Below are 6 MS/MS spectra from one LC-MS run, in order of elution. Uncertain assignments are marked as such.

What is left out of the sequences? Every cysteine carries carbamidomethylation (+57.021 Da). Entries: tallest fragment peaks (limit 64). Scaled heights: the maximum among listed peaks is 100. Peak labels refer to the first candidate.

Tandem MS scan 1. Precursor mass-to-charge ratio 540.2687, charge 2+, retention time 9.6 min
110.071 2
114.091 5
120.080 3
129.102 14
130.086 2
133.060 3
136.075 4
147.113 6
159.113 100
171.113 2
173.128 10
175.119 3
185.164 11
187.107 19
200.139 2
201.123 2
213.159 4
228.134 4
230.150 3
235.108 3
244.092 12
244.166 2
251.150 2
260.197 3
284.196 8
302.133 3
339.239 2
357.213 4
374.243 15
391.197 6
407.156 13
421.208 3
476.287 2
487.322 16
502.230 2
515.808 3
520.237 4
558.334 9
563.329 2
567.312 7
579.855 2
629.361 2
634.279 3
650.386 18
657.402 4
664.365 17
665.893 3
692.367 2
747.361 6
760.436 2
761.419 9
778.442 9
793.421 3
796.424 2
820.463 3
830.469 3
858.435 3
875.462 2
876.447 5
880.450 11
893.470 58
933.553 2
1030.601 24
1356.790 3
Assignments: none made
What it could be: no confident match

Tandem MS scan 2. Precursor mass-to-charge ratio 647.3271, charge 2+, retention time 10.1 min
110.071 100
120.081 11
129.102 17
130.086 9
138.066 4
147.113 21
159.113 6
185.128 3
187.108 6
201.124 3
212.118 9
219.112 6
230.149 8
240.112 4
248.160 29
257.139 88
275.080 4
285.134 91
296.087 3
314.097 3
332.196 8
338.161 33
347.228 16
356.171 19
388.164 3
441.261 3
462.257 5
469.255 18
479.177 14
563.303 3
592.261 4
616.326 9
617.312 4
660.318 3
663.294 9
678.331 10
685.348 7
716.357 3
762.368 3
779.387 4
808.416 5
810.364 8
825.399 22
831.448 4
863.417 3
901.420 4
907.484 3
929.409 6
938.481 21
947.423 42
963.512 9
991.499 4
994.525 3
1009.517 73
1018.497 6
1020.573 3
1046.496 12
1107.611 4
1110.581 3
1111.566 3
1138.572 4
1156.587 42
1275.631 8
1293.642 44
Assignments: none made
What it could be: unknown

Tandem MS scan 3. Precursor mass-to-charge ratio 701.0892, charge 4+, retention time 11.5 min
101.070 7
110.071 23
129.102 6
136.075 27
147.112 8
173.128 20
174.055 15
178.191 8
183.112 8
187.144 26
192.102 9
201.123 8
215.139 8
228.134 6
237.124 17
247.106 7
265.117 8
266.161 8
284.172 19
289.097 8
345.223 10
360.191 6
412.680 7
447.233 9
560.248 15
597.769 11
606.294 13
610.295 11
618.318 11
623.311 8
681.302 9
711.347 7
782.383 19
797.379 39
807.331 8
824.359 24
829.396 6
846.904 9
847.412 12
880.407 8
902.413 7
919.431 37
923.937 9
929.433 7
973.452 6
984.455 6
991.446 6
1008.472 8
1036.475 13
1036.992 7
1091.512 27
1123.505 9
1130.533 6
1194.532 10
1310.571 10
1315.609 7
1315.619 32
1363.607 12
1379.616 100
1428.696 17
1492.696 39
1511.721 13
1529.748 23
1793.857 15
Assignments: none made
What it could be: no reliable match

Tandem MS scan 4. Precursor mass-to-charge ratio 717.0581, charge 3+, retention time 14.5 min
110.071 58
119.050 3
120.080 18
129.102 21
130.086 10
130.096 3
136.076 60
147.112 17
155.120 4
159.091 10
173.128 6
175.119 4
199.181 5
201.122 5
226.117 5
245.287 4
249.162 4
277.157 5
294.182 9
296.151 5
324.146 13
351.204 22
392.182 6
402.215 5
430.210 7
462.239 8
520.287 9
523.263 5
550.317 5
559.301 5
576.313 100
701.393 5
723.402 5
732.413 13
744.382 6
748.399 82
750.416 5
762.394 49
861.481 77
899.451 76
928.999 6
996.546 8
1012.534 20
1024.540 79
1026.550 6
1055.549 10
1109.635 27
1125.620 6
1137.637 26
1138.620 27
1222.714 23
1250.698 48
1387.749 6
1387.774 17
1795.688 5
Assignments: none made
What it could be: none found

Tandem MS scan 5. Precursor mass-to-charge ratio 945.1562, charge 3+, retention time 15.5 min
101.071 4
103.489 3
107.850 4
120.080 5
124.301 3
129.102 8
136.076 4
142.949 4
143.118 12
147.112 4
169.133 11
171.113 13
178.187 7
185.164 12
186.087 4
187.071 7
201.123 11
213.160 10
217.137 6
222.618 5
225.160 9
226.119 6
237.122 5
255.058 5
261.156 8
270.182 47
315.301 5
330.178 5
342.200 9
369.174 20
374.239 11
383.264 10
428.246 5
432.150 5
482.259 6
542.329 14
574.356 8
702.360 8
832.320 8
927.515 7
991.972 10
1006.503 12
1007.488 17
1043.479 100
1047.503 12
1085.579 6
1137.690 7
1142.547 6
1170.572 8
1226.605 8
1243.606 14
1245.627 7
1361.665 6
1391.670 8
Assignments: none made
What it could be: no confident match

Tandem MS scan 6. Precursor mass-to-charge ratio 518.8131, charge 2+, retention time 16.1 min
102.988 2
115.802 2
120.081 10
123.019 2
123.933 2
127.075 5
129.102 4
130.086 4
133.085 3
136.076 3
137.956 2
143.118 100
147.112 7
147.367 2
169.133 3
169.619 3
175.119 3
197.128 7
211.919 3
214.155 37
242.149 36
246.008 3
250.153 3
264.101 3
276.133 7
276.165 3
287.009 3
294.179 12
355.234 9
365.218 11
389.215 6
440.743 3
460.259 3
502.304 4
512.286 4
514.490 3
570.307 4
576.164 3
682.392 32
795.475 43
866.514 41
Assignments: 147.11 (y1 +K); 294.18 (y2 +F); 682.39 (y5 +FQI); 795.48 (y6 +I); 242.15 (b3 +GAL); 355.23 (b4 +I); 502.30 (b5 +F); 129.10 (y1-H2O); 130.09 (y1-NH3); 214.16 (a3); 276.13 (FQ internal); 389.22 (IFQ internal); 120.08 (imm(F))
What it could be:
- GALIFQIFK - likely, 75%
- something unlisted - long shot, 25%

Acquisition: Peptides were produced with trypsin as the protease. Data were collected on Orbitrap Fusion Lumos.